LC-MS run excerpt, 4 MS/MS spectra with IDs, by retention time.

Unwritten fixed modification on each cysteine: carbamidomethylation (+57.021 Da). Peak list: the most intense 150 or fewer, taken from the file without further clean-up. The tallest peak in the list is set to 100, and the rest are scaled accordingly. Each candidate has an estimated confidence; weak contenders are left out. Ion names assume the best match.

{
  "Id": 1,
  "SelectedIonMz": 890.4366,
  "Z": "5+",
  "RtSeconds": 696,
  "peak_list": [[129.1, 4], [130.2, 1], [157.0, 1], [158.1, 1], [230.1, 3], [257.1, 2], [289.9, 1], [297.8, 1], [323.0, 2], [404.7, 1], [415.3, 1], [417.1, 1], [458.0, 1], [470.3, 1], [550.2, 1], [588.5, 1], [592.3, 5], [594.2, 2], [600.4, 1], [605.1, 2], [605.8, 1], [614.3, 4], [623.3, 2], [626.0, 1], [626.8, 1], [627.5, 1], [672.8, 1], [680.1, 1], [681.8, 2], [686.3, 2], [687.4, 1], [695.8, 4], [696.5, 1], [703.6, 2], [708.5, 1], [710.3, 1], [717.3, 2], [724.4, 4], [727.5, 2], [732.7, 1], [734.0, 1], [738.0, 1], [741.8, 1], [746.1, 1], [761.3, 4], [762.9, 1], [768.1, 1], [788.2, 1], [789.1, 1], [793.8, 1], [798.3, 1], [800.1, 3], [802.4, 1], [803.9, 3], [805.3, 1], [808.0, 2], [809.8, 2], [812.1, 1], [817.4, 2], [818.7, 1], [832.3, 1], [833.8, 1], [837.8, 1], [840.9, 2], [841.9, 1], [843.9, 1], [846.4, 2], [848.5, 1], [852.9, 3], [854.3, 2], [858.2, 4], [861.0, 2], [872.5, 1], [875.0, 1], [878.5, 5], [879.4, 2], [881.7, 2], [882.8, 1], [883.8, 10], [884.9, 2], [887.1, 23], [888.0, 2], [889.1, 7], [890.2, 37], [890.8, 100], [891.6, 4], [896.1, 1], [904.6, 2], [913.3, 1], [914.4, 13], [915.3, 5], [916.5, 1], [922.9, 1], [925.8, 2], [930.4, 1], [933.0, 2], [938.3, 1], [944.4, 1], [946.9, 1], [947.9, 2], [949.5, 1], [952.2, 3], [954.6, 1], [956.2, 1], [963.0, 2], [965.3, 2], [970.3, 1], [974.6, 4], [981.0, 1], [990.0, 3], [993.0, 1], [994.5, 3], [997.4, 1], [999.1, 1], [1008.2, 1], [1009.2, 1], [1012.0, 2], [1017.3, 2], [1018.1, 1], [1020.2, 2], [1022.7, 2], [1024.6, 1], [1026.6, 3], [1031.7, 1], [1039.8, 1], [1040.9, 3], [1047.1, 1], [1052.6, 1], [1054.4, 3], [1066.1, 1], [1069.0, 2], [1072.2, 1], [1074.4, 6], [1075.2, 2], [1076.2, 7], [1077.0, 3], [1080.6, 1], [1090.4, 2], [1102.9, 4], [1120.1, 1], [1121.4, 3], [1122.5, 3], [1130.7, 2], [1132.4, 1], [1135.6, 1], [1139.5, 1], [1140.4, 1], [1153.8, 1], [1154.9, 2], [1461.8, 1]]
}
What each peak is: 592.3 [y5], 817.4 [y7 +PK], 914.4 [y8 +P], 614.3 [b10^2+], 695.8 [b11^2+ +Y], 724.4 [b12^2+ +G], 852.9 [b14^2+ +QQ], 761.3 [b19^3+], 803.9 [b20^3+ +Q], 974.6 [b24^3+], 1017.3 [b26^3+ +AG], 1102.9 [b28^3+ +QQ], 883.8 [b22-NH3^3+ or y16-H2O^2+], 887.1 [parent-H2O^5+], 915.3 [y8 13C]
Possible identities:
* REYQQQGVTHYGQQALQHQQQQQQAGQQTKPPKDESNK (secure, 99%)
Calculated monoisotopic mass: 4447.1402 Da
Protein match: RNA helicase (mahe, Q9W3M7)
Order taken from the database: R1-H10, A15-Q19, A25-G26, T29-K30, P32-K33, D34-K38

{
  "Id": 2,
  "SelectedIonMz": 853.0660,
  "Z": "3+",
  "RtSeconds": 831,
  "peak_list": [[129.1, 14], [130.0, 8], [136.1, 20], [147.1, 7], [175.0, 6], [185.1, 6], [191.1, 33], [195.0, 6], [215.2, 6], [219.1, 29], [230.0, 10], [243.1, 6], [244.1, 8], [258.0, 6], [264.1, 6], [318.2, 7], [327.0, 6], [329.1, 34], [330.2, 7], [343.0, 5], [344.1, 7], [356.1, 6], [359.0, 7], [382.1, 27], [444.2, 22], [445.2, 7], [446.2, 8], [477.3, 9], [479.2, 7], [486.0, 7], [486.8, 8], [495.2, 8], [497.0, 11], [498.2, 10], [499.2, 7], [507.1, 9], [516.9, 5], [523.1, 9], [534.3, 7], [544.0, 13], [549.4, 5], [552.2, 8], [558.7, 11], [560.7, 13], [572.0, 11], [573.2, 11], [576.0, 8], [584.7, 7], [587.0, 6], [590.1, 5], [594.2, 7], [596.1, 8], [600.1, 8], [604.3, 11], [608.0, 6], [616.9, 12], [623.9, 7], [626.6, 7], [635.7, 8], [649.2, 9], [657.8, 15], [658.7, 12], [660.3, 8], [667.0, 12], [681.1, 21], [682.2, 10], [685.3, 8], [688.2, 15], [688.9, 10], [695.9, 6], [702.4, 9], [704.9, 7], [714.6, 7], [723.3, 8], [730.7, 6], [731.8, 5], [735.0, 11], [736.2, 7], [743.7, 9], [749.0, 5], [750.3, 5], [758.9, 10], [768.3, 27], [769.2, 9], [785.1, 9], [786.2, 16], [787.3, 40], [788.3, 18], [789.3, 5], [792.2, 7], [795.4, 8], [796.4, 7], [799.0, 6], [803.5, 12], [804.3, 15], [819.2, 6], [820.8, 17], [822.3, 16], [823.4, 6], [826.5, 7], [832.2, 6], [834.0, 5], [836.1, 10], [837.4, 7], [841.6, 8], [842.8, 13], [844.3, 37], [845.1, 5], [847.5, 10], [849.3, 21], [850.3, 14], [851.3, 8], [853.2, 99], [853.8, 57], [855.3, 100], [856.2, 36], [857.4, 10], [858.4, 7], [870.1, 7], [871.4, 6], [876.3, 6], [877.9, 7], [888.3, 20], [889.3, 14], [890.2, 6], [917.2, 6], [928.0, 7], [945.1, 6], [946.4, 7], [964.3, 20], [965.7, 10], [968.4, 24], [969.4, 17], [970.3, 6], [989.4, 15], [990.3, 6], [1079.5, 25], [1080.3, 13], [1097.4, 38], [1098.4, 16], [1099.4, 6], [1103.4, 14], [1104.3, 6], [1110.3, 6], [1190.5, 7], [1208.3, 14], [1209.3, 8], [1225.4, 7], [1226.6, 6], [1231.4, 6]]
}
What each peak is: 147.1 [y1 +K], 507.1 [y5], 594.2 [y6 +S], 681.1 [y7 +S], 768.3 [y8 +S], 855.3 [y9 +S], 968.4 [y10 +I], 1097.4 [y11 +E], 444.2 [b4], 688.2 [b6 +DE], 787.3 [b7 +V], 888.3 [b8 +T], 989.4 [b9 +T], 1103.4 [b10 +N], 552.2 [b10^2+], 667.0 [b12^2+ +QT], 795.4 [b14^2+ +QE], 129.1 [y1-H2O], 750.3 [y8-H2O], 1079.5 [y11-H2O], 657.8 [b12-H2O^2+], 842.8 [b15-H2O^2+], 445.2 [b4 13C], 682.2 [y7 13C], 788.3 [b7 13C], 856.2 [y9 13C], 889.3 [b8 13C], 969.4 [y10 13C], 990.3 [b9 13C], 1080.3 [y11-H2O 13C], 1098.4 [y11 13C], 1104.3 [b10 13C]
Possible identities:
* ADTRDEVTTNQTQEISSSSSSSVK (secure, 99%)
Calculated monoisotopic mass: 2556.1787 Da
Protein match: Big bang, isoform C (bbg, Q9VUE8)
Order taken from the database: A1-R4, D5-E6, Q11-T12, S20-V23

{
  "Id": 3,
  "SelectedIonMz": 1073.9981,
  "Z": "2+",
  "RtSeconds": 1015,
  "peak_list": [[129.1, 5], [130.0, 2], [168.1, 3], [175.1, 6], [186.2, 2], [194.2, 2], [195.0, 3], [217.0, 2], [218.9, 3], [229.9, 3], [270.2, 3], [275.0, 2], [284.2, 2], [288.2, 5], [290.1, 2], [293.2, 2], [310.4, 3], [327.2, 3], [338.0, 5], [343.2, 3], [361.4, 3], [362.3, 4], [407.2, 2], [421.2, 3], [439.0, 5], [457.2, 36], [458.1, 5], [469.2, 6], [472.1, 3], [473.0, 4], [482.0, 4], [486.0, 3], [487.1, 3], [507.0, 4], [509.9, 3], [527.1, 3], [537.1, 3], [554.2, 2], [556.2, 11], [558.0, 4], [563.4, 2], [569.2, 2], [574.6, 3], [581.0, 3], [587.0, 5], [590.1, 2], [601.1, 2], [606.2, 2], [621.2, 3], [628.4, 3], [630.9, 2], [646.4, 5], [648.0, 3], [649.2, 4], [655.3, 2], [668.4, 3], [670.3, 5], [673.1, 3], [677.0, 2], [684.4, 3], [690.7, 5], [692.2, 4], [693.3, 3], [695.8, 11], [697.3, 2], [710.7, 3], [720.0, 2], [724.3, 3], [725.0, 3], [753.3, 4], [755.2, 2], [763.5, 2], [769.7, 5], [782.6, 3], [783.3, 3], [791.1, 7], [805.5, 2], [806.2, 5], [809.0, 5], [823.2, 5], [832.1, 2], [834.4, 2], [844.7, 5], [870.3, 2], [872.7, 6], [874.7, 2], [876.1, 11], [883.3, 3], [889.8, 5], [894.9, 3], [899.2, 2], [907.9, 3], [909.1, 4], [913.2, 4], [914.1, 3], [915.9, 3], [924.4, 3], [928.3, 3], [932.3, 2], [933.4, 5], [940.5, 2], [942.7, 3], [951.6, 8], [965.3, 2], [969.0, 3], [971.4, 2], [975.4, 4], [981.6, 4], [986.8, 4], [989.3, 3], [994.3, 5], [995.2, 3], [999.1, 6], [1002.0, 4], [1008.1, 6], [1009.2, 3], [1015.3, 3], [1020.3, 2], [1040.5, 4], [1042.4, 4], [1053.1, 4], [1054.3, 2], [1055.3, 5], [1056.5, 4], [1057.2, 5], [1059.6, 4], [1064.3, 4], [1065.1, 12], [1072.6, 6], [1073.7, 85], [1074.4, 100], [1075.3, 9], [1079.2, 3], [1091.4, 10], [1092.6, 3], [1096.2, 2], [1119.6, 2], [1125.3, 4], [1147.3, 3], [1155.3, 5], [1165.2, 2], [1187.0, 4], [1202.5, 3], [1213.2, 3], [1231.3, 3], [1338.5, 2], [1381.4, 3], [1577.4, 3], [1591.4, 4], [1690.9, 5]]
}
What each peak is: 457.2 [y4], 556.2 [y5 +V], 1338.5 [y12], 421.2 [b3 +KYE], 649.2 [b5 +DI], 1231.3 [b10], 1591.4 [b13 +NMD], 343.2 [y3-NH3], 275.0 [b2-NH3], 975.4 [b8-H2O], 965.3 [a8], 1065.1 [parent-H2O^2+], 458.1 [y4 13C]
Possible identities:
* KYEDICPSTHNMDVPNVK (secure, 99%)
Calculated monoisotopic mass: 2145.9823 Da
Protein match: Eukaryotic translation initiation factor 5A (eEF5, Q9GU68)
Order taken from the database: K1-E3, D4-I5, P7-H10, N11-D13, P15-K18

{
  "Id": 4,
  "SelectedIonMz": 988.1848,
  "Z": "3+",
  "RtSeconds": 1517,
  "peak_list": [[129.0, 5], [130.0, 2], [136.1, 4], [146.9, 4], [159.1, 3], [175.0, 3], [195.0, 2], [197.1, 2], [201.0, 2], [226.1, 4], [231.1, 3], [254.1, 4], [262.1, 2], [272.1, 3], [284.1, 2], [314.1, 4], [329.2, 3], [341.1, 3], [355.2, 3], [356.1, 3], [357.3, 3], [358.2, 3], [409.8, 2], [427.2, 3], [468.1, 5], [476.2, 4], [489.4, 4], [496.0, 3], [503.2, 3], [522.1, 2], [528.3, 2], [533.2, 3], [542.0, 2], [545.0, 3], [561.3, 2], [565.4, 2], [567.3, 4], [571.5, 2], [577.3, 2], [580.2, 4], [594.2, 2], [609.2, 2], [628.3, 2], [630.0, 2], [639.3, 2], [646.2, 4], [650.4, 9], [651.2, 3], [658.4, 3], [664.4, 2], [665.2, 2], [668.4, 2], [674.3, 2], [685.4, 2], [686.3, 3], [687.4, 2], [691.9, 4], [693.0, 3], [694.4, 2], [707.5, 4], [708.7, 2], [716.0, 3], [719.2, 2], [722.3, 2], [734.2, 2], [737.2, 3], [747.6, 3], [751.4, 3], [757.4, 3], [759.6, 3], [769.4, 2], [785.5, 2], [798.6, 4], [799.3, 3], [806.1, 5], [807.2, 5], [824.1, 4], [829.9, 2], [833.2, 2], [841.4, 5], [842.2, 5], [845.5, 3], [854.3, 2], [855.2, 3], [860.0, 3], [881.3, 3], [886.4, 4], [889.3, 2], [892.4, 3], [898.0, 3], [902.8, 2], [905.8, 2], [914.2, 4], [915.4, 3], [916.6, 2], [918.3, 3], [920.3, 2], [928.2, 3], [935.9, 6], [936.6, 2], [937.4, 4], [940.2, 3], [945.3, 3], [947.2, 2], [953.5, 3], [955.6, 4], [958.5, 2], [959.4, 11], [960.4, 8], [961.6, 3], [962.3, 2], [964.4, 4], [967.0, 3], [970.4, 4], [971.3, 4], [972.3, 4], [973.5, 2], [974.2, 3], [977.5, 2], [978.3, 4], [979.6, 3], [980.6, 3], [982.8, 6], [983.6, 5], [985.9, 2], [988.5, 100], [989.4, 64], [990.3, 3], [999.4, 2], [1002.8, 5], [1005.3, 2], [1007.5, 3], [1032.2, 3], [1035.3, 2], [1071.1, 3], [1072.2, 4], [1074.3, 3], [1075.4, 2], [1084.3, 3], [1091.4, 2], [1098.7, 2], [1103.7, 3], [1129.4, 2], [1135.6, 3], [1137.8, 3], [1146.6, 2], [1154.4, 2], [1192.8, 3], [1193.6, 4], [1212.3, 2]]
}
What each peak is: 175.0 [y1 +R], 262.1 [y2 +S], 533.2 [y5 +ISA], 646.2 [y6 +I], 747.6 [y7 +T], 959.4 [y9 +PD], 1074.3 [y10 +D], 567.3 [y16^3+], 914.2 [y17^2+ +Q], 964.4 [y18^2+ +T], 1135.6 [y21^2+ +GWV], 1192.8 [y22^2+ +N], 272.1 [b3 +GTL], 881.3 [b17^2+], 945.3 [b18^2+ +K], 1002.8 [b19^2+ +D], 960.4 [y9 13C], 1075.4 [y10 13C]
Possible identities:
* GTLIGHNGWVTQIATNPKDPDTIISASR (secure, 99%)
Calculated monoisotopic mass: 2961.5308 Da
Protein match: Small ribosomal subunit protein RACK1 (Rack1, O18640)
Order taken from the database: G1-L3, I4-H6, G8-V10, I13-P17, P20-D21, I24-A26

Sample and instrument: Organisms in this study: Drosophila melanogaster and Homo sapiens. Sample details: strain: S2. The protease here was trypsin. The instrument was Orbitrap Fusion. Fragment tolerance: 0.5 m/z.